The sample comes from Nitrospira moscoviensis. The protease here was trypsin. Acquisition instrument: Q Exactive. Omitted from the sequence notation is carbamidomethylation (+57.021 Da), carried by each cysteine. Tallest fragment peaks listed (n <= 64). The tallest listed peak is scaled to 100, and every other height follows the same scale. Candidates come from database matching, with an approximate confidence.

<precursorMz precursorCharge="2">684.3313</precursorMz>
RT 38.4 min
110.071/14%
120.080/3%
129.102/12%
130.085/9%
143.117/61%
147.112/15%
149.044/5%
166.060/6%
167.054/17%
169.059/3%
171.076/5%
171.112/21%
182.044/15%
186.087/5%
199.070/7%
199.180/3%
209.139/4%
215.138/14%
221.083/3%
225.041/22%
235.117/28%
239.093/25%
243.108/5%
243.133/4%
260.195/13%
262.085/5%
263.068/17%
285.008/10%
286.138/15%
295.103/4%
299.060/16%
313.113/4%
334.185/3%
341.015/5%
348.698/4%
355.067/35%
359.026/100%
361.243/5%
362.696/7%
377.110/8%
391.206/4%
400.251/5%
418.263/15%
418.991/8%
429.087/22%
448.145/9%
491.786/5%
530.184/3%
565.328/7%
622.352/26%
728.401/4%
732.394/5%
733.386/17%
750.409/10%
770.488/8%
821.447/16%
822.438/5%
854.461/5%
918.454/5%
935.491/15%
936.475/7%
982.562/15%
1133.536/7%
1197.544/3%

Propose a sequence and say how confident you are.
1. AVDM[+15.9949]NAQGFGTLK - near certain

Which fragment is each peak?
147.112 → y1
260.195 → y2
361.243 → y3
418.263 → y4
565.328 → y5
622.352 → y6
750.409 → y7
821.447 → y8
935.491 → y9
1197.544 → y11
171.112 → b2
286.138 → b3
129.102 → y1-H2O
130.085 → y1-NH3
400.251 → y4-H2O
732.394 → y7-H2O
733.386 → y7-NH3
918.454 → y9-NH3
530.184 → b5-NH3
143.117 → a2
377.110 → internal DM[+15.9949]N
448.145 → internal DM[+15.9949]NA
120.080 → imm(F)

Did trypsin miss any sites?
It has none.

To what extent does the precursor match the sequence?
By calculation the m/z is 684.3348, which means an error of -5.2 ppm.

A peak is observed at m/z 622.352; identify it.
m/z 622.352 represents y6, namely the last 6 residues (GFGTLK), charge 1+.

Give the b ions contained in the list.
b2 and b3.